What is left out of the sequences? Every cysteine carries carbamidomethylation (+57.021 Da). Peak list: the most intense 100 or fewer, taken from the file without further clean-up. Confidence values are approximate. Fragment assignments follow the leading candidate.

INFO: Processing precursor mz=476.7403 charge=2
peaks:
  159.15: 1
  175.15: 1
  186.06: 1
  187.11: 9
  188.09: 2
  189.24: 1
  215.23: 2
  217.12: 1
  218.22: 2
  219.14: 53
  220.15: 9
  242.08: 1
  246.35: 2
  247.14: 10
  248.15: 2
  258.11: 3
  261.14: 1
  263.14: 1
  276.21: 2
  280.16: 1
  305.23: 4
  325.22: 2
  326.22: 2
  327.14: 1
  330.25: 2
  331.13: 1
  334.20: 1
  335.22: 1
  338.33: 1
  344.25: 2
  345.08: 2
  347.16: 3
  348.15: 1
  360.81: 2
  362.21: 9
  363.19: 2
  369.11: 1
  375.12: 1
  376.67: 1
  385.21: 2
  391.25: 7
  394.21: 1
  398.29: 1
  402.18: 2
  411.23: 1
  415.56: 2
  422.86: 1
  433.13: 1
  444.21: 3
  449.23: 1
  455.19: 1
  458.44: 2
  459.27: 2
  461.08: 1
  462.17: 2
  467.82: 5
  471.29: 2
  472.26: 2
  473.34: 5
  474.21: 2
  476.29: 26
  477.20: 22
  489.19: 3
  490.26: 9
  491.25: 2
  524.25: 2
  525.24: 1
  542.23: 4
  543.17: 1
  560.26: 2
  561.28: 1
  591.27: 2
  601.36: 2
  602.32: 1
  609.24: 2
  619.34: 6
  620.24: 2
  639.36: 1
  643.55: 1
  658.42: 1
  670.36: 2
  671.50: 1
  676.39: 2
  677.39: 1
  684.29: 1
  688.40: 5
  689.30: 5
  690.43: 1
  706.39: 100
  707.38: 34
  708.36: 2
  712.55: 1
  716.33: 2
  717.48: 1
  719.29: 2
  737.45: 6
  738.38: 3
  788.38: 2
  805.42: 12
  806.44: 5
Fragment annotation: 218.22: y2 +AK; 305.23: y3 +S; 362.21: y4 +G; 490.26: y5 +Q; 619.34: y6 +E; 706.39: y7 +S; 805.42: y8 +V; 247.14: b2 +FV; 806.44: b8; 473.34: y5-NH3; 688.40: y7-H2O; 689.30: y7-NH3; 219.14: a2; 467.82: precursor-H2O 2+; 363.19: y4 isotope; 474.21: y5-NH3 isotope; 491.25: y5 isotope; 620.24: y6 isotope; 690.43: y7-NH3 isotope; 707.38: y7 isotope
Putative IDs:
1. FVSEQGSAK | near certain, 99%
Elemental formula: C41H65N11O15
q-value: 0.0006
Measured neutral mass: 951.466 Da

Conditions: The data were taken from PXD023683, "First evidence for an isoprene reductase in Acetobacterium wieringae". An anaerobic enrichment culture dominated by Acetobacterium wieringae (with a minor Comamonas sp.) was grown on H2/bicarbonate with or without isoprene to find proteins involved in isoprene reduction to methylbutene. Label-free comparative metaproteomics of replicate cultures from both conditions was combined with metagenome-assembled genomes. The sample: organism: enrichment culture (Acetobacterium wieringae and Comamonas sp.); material: cells; medium: H2/bicarbonate minimal medium; treatment: isoprene; time: 10 days. Protein digestion was performed with trypsin. Mass spectrometer Orbitrap Fusion Lumos, fragmentation HCD. Fragment masses are of low resolution, good to about 0.5 m/z.